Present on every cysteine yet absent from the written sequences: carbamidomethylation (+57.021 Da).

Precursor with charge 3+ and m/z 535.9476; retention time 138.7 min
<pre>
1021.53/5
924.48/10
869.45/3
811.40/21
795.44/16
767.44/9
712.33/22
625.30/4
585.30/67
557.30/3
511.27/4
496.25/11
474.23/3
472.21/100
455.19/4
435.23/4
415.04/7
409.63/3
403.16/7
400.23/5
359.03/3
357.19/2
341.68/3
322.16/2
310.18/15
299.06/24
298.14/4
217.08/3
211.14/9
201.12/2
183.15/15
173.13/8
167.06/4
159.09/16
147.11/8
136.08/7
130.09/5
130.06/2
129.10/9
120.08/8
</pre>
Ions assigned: b4 = 472.21 | b5 = 585.30 | y5 = 712.33 | y6 = 811.40 | b7 = 795.44 | imm W = 159.09 | internal IP-CO = 183.15 | y2 = 310.18 | y3 = 496.25 | y7 = 924.48 | y1-H2O = 129.10 | a7 = 767.44 | internal IP = 211.14 | y1 = 147.11 | internal SEW = 403.16 | imm Y = 136.08 | y1-NH3 = 130.09 | y8 = 1021.53 | y4 = 625.30 | y8++ = 511.27 | b4-NH3 = 455.19 | a5 = 557.30 | internal SE = 217.08 | b6++ = 341.68 | b3 = 357.19
Assignment: RAEDIPLVSEWYK
ID confidence: 99%
Other candidates: none found
Molecular formula: C74H112N18O22 | Theoretical neutral mass: 1604.8199 Da | Precursor mass error: +0.7 ppm | Intensity explained: 82% | Bonds covered: 10 of 12 | Observed mass: 1604.821 Da

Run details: Protein digestion was performed with trypsin. The mass spectrometer was Q Exactive.